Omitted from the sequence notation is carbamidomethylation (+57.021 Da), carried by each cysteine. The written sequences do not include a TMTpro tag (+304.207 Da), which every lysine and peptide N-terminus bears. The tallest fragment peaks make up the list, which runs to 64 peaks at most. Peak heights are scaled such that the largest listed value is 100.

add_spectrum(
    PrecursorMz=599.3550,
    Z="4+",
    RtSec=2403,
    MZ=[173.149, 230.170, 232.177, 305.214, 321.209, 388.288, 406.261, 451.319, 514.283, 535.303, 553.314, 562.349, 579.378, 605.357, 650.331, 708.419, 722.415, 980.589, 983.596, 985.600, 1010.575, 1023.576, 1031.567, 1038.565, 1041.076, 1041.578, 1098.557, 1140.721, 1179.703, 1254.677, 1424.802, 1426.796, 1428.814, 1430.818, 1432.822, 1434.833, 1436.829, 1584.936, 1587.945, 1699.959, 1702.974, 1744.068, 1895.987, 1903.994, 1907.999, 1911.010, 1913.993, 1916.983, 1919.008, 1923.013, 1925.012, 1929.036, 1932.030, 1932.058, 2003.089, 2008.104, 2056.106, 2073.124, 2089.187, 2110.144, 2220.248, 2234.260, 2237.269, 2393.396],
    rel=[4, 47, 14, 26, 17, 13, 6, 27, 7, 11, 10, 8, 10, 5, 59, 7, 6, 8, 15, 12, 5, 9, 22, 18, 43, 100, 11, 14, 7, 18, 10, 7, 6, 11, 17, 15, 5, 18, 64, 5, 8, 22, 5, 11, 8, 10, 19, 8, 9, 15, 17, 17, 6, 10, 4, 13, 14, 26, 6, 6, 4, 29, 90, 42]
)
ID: TEN(deam)GKDKEQK, 0.90
Mods: deamidation on N3; Formula: C79[13C]28H180N18[15N]8O33; Calculated mass: 2393.3908 Da; Bonds covered: 7 of 9; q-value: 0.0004; Protein: Thyroid hormone receptor-associated protein 3 (Thrap3, Q569Z6); Taxon: Mus musculus; Observed mass: 2393.391 Da
Identified fragments: 650.33: b3, 451.32: y1, 305.21: tag ion, 1254.68: b6, 1140.72: y4, 535.30: b2, 579.38: y2, 562.35: y2-17, 708.42: y3, 406.26: b1

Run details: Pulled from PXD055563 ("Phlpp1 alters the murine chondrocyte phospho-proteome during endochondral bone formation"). This sample is of Mus musculus origin. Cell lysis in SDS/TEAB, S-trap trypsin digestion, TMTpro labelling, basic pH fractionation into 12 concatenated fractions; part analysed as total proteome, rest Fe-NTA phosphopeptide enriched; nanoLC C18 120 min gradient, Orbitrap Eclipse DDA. Experimental condition: material: chondrocytes; extract: total protein (unenriched); fraction: 04. Cleaved with trypsin.